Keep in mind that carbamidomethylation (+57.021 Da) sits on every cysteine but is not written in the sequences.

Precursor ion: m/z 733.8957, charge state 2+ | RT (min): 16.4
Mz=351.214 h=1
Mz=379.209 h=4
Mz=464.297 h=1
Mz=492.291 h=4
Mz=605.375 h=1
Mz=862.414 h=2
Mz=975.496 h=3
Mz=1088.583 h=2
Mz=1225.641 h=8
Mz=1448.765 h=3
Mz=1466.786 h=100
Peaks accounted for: 351.214: a4 | 379.209: b4 | 464.297: a5 | 492.291: b5 | 605.375: b6 | 862.414: y7 | 975.496: y8 | 1088.583: y9 | 1225.641: y10 | 1466.786: prec
Proposed sequence: AGIHIINLEETEK - high, 90%
Formula: C64H107N17O22
Matched intensity: 98%
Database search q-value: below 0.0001
Observed mass: 1465.777 Da
Order not shown by the fragments: A1-I3, N7-K13

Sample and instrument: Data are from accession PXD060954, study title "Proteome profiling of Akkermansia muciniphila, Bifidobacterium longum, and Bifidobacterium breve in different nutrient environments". Sample species: Akkermansia muciniphila ATCC BAA-835. Sample details: strain: ATCC BAA-835; treatment: monoculture; medium: BHI base medium; material: cell pellet; time: 24 h. Protein digestion was performed with trypsin. Spectra from timsTOF Pro.